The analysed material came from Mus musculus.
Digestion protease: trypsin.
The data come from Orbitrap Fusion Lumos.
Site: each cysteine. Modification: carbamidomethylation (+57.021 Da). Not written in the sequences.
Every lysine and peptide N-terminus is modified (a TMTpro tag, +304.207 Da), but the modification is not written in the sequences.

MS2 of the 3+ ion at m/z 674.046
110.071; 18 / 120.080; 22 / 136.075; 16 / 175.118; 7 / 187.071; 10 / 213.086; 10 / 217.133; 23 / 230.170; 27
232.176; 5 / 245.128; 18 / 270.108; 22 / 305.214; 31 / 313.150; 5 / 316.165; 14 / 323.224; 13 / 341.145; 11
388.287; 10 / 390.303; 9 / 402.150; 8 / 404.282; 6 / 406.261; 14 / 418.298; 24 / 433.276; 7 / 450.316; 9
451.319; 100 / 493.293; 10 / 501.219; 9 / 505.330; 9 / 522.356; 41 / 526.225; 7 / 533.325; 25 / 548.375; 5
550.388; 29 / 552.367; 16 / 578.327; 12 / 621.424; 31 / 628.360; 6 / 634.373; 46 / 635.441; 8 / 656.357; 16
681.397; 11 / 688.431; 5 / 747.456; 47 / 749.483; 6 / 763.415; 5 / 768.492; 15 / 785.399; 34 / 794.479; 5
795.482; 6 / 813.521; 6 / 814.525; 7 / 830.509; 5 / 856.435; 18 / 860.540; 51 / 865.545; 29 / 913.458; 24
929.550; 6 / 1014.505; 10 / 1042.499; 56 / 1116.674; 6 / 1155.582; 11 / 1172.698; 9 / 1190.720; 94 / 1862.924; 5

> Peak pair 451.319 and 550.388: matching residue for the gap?
Between the peaks lies a gap of 99.069, matching valine (V), for which the residue mass is 99.068.

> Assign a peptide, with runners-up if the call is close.
TSYEAGELPFAVK
ID confidence: 0.99
Other possibilities: -

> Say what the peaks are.
451.319 (y1), 550.388 (y2), 621.424 (y3), 768.492 (y4), 865.545 (y5), 433.276 (y5++), 406.261 (b1), 493.293 (b2), 656.357 (b3), 785.399 (b4), 856.435 (b5), 913.458 (b6), 1042.499 (b7), 1155.582 (b8), 628.360 (a3), 1014.505 (a7), 316.165 (internal PFA), 120.080 (immonium F), 136.075 (immonium Y), 305.214 (whole tag)
Likely co-fragmented peptide: TVELLPDGAANLAK, 3+, precursor 674.07. Ions: 505.330 (b2), 522.356 (y2), 634.373 (b3), 635.441 (y3), 747.456 (b4), 749.483 (y4), 860.540 (b5)